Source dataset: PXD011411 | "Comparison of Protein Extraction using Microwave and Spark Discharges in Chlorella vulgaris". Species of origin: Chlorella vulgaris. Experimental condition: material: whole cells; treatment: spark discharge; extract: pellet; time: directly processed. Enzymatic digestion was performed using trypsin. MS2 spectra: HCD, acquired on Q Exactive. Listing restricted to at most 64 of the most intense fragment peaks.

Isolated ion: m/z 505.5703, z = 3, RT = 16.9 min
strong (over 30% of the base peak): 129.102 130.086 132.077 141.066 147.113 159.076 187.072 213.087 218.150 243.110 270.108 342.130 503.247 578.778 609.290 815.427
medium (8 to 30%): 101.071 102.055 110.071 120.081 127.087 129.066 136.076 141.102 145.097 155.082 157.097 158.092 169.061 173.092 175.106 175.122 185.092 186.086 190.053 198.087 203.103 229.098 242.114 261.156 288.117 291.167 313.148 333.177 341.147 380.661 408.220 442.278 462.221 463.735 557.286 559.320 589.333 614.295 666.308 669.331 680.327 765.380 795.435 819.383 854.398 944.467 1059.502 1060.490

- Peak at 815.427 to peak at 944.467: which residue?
  The gap is 129.040, which matches glutamate (E), residue mass 129.043.

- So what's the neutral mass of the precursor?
  1513.689 Da, found by subtracting 1.00728 from the m/z and multiplying the difference by 3.

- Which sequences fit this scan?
  DATAPDEPEGEQKK
Probability: 0.99

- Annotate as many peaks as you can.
  101.071 Q immonium, 102.055 E immonium, 129.102 y1-H2O, 130.086 y1-NH3, 147.113 y1, 159.076 a2, 169.061 b2-H2O, 187.072 b2, 270.108 b3-H2O, 288.117 b3, 341.147 b4-H2O, 342.130 internal-PDE, 408.220 y7++, 463.735 y8-H2O++, 578.778 y10++, 589.333 y5, 614.295 y11++, 815.427 y7, 944.467 y8, 1059.502 y9